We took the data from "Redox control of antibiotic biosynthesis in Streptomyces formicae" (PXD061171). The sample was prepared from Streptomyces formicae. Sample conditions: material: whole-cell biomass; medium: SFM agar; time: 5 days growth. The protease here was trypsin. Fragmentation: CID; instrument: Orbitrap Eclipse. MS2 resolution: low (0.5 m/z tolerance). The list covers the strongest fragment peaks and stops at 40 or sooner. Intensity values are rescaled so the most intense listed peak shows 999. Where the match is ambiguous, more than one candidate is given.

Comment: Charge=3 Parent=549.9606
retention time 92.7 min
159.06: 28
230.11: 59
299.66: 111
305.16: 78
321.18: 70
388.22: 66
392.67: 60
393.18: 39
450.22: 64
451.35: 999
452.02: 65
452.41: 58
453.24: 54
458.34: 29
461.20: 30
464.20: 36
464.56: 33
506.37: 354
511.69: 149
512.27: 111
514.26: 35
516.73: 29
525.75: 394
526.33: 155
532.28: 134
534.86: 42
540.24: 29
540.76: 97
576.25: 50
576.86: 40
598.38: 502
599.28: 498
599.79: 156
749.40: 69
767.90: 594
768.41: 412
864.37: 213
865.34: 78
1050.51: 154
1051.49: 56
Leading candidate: [TMTpro]-EWEDWFK[TMTpro]
Match confidence: very strong
Calculated monoisotopic mass: 1646.8590 Da
Bond coverage: 4 of 6
From protein: Alpha/beta hydrolase fold (KY5_3572, A0A291Q9W6)
Location: 145-151
Peak labels: 159.06 -> imm. W | 299.66 -> y2++ | 392.67 -> y3++ | 450.22 -> y4++ | 451.35 -> y1 | 516.73 -> b5-H2O++ | 525.75 -> b5++ | 598.38 -> y2 | 749.40 -> b3 | 864.37 -> b4 | 865.34 -> b4 M+1 | 1050.51 -> b5 | 1051.49 -> b5 M+1